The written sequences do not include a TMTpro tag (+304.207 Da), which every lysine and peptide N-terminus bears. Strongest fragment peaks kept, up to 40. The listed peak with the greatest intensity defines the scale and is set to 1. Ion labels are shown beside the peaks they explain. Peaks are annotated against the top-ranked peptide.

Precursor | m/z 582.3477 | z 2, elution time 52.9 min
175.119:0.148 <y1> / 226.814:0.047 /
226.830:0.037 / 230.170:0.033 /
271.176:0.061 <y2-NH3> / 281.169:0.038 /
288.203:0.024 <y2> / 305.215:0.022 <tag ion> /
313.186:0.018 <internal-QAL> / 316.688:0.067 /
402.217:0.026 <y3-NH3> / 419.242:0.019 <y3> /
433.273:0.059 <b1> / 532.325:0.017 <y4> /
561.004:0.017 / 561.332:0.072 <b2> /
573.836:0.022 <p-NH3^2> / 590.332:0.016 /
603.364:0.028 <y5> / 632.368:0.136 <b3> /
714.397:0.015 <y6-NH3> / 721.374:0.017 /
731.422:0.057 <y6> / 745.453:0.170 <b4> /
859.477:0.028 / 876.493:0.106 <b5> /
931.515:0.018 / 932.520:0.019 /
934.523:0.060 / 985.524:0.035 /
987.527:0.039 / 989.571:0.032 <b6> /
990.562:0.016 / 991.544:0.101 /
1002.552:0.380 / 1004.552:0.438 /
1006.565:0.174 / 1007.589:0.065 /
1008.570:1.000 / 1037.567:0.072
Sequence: QQALMLR
Probability: 99%
Mods: only the fixed ones; Precursor mass error: -0.7 ppm; Explained intensity: 28%; Bonds covered: 6 of 6

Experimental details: Proteolysis was carried out with trypsin. Data were collected on Orbitrap Fusion Lumos.